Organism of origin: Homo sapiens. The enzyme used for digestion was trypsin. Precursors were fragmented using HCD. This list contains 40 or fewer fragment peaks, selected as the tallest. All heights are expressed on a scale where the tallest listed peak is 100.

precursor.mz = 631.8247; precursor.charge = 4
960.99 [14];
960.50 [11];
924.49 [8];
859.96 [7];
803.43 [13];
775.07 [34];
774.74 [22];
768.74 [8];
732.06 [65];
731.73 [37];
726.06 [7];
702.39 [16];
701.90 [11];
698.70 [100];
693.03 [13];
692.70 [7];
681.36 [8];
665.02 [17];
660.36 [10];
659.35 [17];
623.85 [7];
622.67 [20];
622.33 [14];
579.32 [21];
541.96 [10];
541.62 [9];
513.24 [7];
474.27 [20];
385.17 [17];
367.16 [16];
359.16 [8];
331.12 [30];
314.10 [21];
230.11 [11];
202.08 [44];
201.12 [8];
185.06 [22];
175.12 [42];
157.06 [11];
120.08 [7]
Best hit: SNEVTQEISDSTRIFRLLGSDR at M+1
Confidence in the match: good, 90%
Competing matches: none
Mods: none | From protein: Mitogen-activated protein kinase kinase kinase kinase 3 (MAP4K3, Q8IVH8) | Taxon: Homo sapiens | Residues the ladder does not order: S1-N2, S9-D10, S11-D21
Assignments: {"120.08": "F immonium", "175.12": "y1", "185.06": "b2-NH3", "201.12": "internal-VT", "202.08": "b2", "230.11": "internal-TQ", "314.10": "b3-NH3", "331.12": "b3", "359.16": "internal-TQE", "474.27": "y12 3+", "541.62": "y14 3+", "541.96": "y14 3+ isotope", "579.32": "y15 3+", "622.33": "y16 3+", "622.67": "y16 3+ isotope", "665.02": "y17 3+", "698.70": "y18 3+", "701.90": "y12-H2O 2+", "702.39": "y12-NH3 2+", "731.73": "y19 3+", "732.06": "y19 3+ isotope", "774.74": "y20 3+", "775.07": "y20 3+ isotope", "803.43": "y14-NH3 2+", "859.96": "y15-NH3 2+", "924.49": "y16-NH3 2+"}